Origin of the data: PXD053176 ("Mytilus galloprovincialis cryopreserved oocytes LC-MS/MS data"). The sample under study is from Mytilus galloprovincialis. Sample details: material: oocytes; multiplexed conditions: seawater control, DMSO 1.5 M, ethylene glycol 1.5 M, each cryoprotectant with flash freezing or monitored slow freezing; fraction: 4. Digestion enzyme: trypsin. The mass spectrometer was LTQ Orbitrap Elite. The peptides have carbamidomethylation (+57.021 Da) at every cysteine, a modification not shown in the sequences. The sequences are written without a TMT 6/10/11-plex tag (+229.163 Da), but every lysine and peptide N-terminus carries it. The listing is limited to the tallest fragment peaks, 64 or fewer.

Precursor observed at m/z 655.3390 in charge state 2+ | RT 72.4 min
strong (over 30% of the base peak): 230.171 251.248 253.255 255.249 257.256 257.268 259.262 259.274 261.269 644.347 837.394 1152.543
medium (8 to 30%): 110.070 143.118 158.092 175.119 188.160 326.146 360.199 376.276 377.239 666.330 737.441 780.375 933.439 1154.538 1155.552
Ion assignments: y1 at 175.119, y3 at 360.199, y6 at 644.347, y9 at 933.439, b1 at 377.239, b4 at 666.330, b5 at 780.375, b6 at 837.394, y1-NH3 at 158.092, intact tag at 230.171
Proposed sequence: FSSN(deam)NGIQGR (confidence 98%)
Modified residues: deamidation on N4
Elemental formula: C52[13C]4H89N16[15N]O19
Monoisotopic mass: 1308.6625 Da
Share of listed intensity explained: 27%
Order not fixed by the main ion series: S2-N4, Q8-G9